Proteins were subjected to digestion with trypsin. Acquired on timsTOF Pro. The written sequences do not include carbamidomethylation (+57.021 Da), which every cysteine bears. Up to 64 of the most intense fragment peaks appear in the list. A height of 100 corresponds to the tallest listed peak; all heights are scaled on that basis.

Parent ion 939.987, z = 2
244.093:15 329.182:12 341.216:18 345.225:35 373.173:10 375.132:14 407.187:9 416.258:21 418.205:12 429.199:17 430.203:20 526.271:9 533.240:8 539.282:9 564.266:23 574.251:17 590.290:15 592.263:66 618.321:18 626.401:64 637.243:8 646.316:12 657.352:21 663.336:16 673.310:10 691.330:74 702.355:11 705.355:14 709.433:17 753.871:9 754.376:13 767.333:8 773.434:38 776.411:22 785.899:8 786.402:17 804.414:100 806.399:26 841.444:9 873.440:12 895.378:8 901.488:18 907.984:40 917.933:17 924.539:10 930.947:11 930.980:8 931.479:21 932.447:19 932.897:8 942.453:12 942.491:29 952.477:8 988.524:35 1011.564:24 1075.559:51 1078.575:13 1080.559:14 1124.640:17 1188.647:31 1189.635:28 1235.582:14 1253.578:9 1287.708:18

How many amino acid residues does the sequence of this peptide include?
Its length is 17 residues.

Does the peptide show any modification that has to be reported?
Yes. The peptide carries the following: oxidation on M11.

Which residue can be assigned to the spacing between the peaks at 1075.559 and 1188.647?
The gap comes to 113.088. The residue that fits is leucine or isoleucine (L/I), residue mass 113.084.

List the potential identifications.
TPTEYVLSSQM[+15.9949]PLALGR (99%)

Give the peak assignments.
- b7, 804.41
- b6, 691.33
- b5, 592.26
- y6, 626.40
- y10, 1075.56
- precursor-64(2+), 907.98
- y7, 773.43
- y3, 345.23
- y9, 988.52
- y11, 1188.65
- y10-64, 1011.56
- a5, 564.27
- precursor-17(2+), 931.48
- y4, 416.26
- y12, 1287.71
- y8, 901.49
- b4, 429.20
- b5-18, 574.25
- b7-18, 786.40
- y11-64, 1124.64
- y7-64, 709.43
- a6, 663.34
- b8-18, 873.44
- b11, 1253.58
- precursor-18(2+), 930.98

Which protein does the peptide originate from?
Uncharacterized protein (EDS130_LOCUS38939, A0A815NRS3, Adineta ricciae), residues 80 to 96 (not unique: other genes encoding it, 1).

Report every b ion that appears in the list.
b4, b5, b6, b7 and b11.